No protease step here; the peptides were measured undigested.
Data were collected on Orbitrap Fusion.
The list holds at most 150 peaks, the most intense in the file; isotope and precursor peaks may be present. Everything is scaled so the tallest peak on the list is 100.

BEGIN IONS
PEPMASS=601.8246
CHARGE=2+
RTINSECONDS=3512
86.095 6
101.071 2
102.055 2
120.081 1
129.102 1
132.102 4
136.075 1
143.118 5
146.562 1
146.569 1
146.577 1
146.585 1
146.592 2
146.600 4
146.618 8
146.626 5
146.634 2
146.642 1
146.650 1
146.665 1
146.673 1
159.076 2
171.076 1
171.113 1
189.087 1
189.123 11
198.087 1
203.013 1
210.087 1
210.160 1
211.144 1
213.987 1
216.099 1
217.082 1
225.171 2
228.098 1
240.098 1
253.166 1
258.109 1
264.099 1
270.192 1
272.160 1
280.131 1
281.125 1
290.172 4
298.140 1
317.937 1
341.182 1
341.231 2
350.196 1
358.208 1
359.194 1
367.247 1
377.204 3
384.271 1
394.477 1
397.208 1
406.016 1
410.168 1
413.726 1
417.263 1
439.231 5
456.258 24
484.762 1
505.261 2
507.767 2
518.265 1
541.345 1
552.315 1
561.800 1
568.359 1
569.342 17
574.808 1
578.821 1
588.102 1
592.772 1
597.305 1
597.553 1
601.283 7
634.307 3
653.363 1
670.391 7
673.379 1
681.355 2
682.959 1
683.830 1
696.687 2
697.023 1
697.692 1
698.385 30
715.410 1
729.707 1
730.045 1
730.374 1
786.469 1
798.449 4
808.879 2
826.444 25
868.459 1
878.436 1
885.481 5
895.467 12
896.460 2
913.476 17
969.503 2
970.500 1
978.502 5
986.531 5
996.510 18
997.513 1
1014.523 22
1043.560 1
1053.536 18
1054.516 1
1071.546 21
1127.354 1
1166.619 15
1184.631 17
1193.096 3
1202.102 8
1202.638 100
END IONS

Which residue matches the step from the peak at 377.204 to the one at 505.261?
Gap: 128.057 | Match: glutamine (Q) | Residue mass: 128.059

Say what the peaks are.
[(132.10, "y1 +I"), (189.12, "y2 +G"), (290.17, "y3 +T"), (377.20, "y4 +S"), (505.26, "y5 +Q"), (634.31, "y6 +E"), (270.19, "b2 +RL"), (341.23, "b3 +A"), (456.26, "b4 +D"), (569.34, "b5 +I"), (698.39, "b6 +E"), (826.44, "b7 +Q"), (413.73, "b7++"), (913.48, "b8 +S"), (1014.52, "b9 +T"), (507.77, "b9++"), (1071.55, "b10 +G"), (171.11, "y2-H2O"), (272.16, "y3-H2O"), (359.19, "y4-H2O"), (253.17, "b2-NH3"), (439.23, "b4-NH3"), (552.32, "b5-NH3"), (681.36, "b6-NH3"), (341.18, "b6-NH3++"), (895.47, "b8-H2O"), (996.51, "b9-H2O"), (1053.54, "b10-H2O"), (1054.52, "b10-NH3"), (541.35, "a5"), (670.39, "a6"), (798.45, "a7"), (885.48, "a8"), (986.53, "a9"), (1202.64, "precursor"), (159.08, "TG internal"), (171.08, "ST-H2O internal"), (189.09, "ST internal"), (198.09, "QS-H2O internal"), (216.10, "QS internal"), (240.10, "EQ-H2O internal"), (258.11, "EQ internal"), (86.10, "imm L/I"), (101.07, "imm Q"), (102.06, "imm E"), (997.51, "b9-H2O isotope")]

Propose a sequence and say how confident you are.
1. RLADIEQSTGI, confident, 99%

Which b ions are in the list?
b2, b3, b4, b5, b6, b7, b8, b9 and b10.